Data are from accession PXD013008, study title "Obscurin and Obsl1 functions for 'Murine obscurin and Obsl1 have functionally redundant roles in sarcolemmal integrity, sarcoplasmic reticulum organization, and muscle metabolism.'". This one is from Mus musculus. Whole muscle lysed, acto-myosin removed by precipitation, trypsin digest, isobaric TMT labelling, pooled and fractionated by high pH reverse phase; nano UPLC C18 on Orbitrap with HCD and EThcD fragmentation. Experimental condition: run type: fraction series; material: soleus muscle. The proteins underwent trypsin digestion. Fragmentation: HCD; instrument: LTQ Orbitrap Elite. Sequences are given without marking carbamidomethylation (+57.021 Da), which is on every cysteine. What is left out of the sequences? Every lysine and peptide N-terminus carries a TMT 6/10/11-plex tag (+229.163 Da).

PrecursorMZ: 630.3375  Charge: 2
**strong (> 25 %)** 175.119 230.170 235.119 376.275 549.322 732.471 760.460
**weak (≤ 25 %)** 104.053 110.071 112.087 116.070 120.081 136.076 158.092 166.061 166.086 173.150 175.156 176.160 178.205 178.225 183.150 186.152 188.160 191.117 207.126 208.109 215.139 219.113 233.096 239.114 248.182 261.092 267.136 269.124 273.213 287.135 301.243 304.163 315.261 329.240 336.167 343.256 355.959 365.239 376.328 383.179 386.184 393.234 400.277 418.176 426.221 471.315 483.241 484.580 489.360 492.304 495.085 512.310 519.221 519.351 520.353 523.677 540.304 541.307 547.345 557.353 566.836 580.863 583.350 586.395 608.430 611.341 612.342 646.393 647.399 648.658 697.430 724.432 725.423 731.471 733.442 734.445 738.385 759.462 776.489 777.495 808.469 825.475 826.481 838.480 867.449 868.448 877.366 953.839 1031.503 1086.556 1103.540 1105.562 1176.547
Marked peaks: [(175.119, "y1 +R"), (304.163, "y2 +E"), (867.449, "y7"), (393.234, "b1 +Y"), (540.304, "b2 +F"), (611.341, "b3 +A"), (724.432, "b4 +I"), (825.475, "b5 +T"), (158.092, "y1-NH3"), (287.135, "y2-NH3"), (418.176, "y3-NH3"), (519.221, "y4-NH3"), (365.239, "a1"), (512.310, "a2"), (583.350, "a3"), (104.053, "Imm-M"), (112.087, "Imm-R-NH3"), (120.081, "Imm-F"), (136.076, "Imm-Y"), (230.170, "cleaved tag")]
Ranking: {"YFAITMER": "99%"}
Mass error: +1.7 ppm | Explained intensity: 28% | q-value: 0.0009 | Species: Mus musculus | Observed mass: 1258.660 Da